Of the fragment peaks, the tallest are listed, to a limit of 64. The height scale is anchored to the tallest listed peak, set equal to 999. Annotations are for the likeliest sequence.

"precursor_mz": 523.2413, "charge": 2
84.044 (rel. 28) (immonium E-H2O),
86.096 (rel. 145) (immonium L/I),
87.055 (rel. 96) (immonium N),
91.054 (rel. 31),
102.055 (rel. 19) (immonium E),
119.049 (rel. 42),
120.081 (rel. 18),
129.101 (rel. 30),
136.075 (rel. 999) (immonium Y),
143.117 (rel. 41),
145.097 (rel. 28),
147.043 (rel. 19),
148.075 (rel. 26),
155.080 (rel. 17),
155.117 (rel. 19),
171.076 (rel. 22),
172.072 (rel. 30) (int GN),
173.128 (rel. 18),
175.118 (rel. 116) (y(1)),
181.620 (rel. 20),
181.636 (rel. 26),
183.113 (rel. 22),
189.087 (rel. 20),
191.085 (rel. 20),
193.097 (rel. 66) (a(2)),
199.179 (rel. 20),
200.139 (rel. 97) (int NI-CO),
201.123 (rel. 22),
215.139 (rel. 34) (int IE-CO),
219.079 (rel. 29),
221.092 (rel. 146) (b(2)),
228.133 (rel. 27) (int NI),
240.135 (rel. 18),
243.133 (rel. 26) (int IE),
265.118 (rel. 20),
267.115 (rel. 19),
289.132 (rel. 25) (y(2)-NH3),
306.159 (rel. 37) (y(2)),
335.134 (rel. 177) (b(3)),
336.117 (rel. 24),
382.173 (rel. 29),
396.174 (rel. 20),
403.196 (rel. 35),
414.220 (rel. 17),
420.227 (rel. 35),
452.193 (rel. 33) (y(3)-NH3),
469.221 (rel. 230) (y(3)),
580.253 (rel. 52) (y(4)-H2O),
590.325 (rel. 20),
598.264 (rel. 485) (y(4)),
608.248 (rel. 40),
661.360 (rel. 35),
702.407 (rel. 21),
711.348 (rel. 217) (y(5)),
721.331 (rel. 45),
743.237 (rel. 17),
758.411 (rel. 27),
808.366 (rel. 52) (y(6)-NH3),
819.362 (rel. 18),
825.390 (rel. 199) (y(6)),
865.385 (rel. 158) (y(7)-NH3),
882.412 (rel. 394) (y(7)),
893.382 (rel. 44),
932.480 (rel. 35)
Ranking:
1. YGNIEYMR: very high, 99%
Modified residues: none; Chemical formula: C46H68N12O14S; Intensity explained: 79%; Bond coverage: 7 of 7; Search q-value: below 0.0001; Source protein: LL-diaminopimelate aminotransferase, chloroplastic (DAP, Q93ZN9); Precursor neutral mass: 1044.468 Da

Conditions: The sample originates from Arabidopsis thaliana. The sample: genotype: DCS1 overexpression (YFP tag); treatment: immunoprecipitation bait DCS1 (YFP tag). Digestion enzyme: trypsin. Run on Orbitrap Fusion, fragmented with HCD.